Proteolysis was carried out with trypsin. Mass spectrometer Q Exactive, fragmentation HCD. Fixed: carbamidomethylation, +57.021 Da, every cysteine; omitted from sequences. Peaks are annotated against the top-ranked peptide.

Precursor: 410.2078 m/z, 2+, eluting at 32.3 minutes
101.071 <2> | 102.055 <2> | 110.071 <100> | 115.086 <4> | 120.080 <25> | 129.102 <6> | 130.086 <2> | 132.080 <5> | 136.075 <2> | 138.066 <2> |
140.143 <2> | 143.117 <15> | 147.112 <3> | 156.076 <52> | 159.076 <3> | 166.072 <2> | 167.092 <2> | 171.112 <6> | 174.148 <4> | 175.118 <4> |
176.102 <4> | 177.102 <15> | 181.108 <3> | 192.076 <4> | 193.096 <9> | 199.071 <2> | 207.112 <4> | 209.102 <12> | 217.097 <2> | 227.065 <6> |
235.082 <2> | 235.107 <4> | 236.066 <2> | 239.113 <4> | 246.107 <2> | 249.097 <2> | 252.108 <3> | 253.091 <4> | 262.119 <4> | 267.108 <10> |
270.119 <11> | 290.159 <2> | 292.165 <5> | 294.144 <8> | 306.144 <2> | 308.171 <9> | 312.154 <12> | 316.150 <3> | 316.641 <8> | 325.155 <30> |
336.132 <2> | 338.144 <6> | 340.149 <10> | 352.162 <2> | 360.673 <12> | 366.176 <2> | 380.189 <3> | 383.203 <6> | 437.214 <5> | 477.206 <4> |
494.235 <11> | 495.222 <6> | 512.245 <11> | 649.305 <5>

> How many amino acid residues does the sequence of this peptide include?
7 residues long.

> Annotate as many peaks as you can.
156.08 [y(1) +H], 270.12 [y(2) +N], 383.20 [y(3) +I], 512.25 [y(4) +E], 649.31 [y(5) +H], 325.16 [y(5)^2], 360.67 [y(6)^2 +A], 171.11 [b(2) +VA], 308.17 [b(3) +H], 437.21 [b(4) +E], 138.07 [y(1)-H2O], 252.11 [y(2)-H2O], 253.09 [y(2)-NH3], 366.18 [y(3)-NH3], 494.24 [y(4)-H2O], 495.22 [y(4)-NH3], 316.15 [y(5)-H2O^2], 316.64 [y(5)-NH3^2], 352.16 [y(6)-NH3^2], 290.16 [b(3)-H2O], 143.12 [a(2)], 181.11 [int AH-CO], 209.10 [int AH], 239.11 [int HE-CO], 249.10 [int HE-H2O], 267.11 [int HE], 338.14 [int AHE], 380.19 [int HEI], 102.06 [imm(E)], 110.07 [imm(H)]

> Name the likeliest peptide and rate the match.
VAHEINH - firm

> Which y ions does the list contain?
y1, y2, y3, y4, y5 and y6.